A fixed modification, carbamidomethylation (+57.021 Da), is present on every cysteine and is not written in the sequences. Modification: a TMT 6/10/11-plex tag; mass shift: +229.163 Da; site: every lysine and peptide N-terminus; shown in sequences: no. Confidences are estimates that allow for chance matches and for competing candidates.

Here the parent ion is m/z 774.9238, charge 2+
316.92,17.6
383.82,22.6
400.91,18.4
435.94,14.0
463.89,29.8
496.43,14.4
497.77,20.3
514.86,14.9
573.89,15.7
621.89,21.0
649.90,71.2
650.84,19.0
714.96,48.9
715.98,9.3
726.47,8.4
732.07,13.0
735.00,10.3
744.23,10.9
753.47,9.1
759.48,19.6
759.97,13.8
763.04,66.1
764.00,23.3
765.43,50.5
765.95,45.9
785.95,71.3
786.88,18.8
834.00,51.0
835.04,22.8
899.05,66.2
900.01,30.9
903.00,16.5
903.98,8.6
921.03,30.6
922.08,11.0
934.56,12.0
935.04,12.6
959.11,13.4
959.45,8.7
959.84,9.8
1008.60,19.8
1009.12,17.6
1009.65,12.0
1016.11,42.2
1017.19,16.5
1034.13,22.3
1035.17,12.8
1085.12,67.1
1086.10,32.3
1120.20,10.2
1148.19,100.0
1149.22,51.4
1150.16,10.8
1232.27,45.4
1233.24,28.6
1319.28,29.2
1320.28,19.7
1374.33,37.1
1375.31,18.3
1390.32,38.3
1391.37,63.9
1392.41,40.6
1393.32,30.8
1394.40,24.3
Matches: {"SFWLASLNPER": 0.99}
Modifications: only the fixed ones; Molecular formula: C69[13C]4H110N17[15N]O19; Calculated mass: 1547.8299 Da; Precursor error: +2.0 ppm; From protein: Collagen alpha-3(IV) chain (COL4A3, Q01955); Protein positions: 1630-1640; Species: Homo sapiens; Peptide ends: one end was not made by the enzyme; Order taken from the database: P9-E10
Ion assignments: {"y3": 400.91, "y4": 514.86, "y6": 714.96, "y7": 785.95, "y8": 899.05, "y9": 1085.12, "y10": 1232.27, "b1": 316.92, "b2": 463.89, "b3": 649.90, "b4": 763.04, "b5": 834.00, "b6": 921.03, "b7": 1034.13, "b8": 1148.19, "b10": 1374.33, "y3-NH3": 383.82, "y4-NH3": 497.77, "b6-H2O": 903.00, "a2": 435.94, "a3": 621.89, "a4": 735.00, "a8": 1120.20, "parent-H2O^2+": 765.43, "b3 iso1": 650.84, "y6 iso1": 715.98, "b4 iso1": 764.00, "y7 iso1": 786.88, "b5 iso1": 835.04, "y8 iso1": 900.01, "b6-H2O iso1": 903.98, "b6 iso1": 922.08, "b7 iso1": 1035.17, "y9 iso1": 1086.10, "b8 iso1": 1149.22, "y10 iso1": 1233.24, "b10 iso1": 1375.31}

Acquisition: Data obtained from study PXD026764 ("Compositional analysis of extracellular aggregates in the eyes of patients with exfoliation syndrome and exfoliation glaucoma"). Sample source (organism): Homo sapiens. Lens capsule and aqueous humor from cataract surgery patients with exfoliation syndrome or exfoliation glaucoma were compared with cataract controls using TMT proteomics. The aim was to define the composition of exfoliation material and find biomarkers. Capsules decellularized, lysed in SDS, S-trap trypsin digestion, TMT 11-plex labeling, pH 9 reversed-phase step elution by ACN percentage, then low-pH C18 nanoLC on Orbitrap Fusion with MS3 reporter detection. Sample conditions: material: lens capsule; fraction: 35% acetonitrile elution step. Proteins were proteolysed with trypsin. The peptide ions were fragmented by CID; the mass spectrometer was Orbitrap Fusion. Fragment m/z values are accurate only to about 0.5.